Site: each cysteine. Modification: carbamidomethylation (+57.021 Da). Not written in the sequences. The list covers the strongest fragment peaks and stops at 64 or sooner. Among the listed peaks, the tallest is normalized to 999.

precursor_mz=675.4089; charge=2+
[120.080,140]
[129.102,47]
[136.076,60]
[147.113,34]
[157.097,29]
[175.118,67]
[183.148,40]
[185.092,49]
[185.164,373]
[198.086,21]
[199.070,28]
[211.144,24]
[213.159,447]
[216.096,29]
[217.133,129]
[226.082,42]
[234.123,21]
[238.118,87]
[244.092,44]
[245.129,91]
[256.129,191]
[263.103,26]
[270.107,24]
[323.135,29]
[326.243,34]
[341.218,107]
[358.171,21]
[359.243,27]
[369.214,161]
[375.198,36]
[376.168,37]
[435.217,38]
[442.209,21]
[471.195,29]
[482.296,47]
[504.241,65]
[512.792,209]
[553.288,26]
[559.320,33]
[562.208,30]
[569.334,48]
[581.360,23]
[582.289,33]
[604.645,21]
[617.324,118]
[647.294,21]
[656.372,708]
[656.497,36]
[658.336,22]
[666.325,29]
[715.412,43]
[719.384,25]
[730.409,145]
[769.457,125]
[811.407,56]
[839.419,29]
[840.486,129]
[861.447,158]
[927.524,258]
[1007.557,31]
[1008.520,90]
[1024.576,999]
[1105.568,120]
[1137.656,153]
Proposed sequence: LVLPSALPAELAR (prob. 99%)
Modified residues: none | Elemental formula: C62H108N16O17 | Calculated mass: 1348.8078 Da | Share of listed intensity explained: 66% | Cleavages seen: 9 of 12 | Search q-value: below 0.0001 | Source protein: Xylosyl- and glucuronyltransferase LARGE2 (LARGE2, Q8N3Y3) | Position in protein: 184-196 | Stretches of unproven order: L1-V2, A9-E10, L11-A12
Annotated peaks:
- 157.097: int PS-CO
- 175.118: y1
- 183.148: int LP-CO
- 185.092: int PS
- 185.164: a2
- 211.144: int LP
- 213.159: b2
- 238.118: int PSA-H2O
- 256.129: int PSA
- 326.243: b3
- 359.243: y3
- 369.214: int LPSA
- 512.792: y10²⁺
- 559.320: y5
- 569.334: y11²⁺
- 581.360: b6
- 656.372: y6
- 769.457: y7
- 840.486: y8
- 927.524: y9
- 1007.557: y10-NH3
- 1024.576: y10
- 1137.656: y11
Probably mixed in: ENPFMLLEAER (2+), giving b2 244.092, y3 375.198, y4 504.241, y5 617.324, y6 730.409, y7 861.447, y8 1008.520, y9 1105.568

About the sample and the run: In terms of species, the sample is from Homo sapiens. The sample: material: retinal pigment epithelium, organelle-enriched fraction; clinical group: early AMD (Minnesota Grading System stage 2). The digesting enzyme was trypsin. The measurements were made on Orbitrap Fusion Lumos.